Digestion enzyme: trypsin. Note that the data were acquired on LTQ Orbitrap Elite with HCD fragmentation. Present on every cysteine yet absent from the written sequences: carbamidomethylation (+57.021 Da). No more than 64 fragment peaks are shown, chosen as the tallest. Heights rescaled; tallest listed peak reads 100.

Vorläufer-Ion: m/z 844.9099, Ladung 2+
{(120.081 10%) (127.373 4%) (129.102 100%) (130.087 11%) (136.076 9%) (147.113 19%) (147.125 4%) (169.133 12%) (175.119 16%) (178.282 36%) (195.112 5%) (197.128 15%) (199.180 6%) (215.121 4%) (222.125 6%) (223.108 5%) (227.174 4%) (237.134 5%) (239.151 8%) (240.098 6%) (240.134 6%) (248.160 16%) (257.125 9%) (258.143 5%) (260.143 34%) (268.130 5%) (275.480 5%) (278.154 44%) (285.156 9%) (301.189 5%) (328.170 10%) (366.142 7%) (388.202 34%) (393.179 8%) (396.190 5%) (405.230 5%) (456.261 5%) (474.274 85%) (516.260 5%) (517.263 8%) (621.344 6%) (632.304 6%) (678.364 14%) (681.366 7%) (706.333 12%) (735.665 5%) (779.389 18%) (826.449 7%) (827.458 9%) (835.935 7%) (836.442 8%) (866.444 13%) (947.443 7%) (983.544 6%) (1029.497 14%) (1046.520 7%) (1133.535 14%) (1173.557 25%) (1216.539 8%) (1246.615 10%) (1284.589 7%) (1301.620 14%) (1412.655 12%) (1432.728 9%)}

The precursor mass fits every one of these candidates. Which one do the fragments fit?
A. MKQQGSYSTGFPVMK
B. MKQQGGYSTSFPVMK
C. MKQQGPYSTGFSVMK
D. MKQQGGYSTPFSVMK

The answer is MKQQGSYSTGFPVMK, option A. Matches (b and y ions) = 13 for A, 11 for B, 9 for C and 9 for D.

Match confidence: confident
Labelled peaks: 120.081: immonium F, 129.102: y1-H2O, 130.087: y1-NH3, 136.076: immonium Y, 147.113: y1, 169.133: int(PV-CO), 197.128: int(PV), 257.125: int(QQ), 260.143: b2, 278.154: y2, 328.170: int(PVM), 388.202: b3, 393.179: int(STGF), 456.261: y4-H2O, 474.274: y4, 516.260: b4, 621.344: y5, 678.364: y6, 706.333: b13^2, 779.389: y14^2, 866.444: y8, 1173.557: y11, 1284.589: y12-NH3, 1301.620: y12, 1412.655: y13-NH3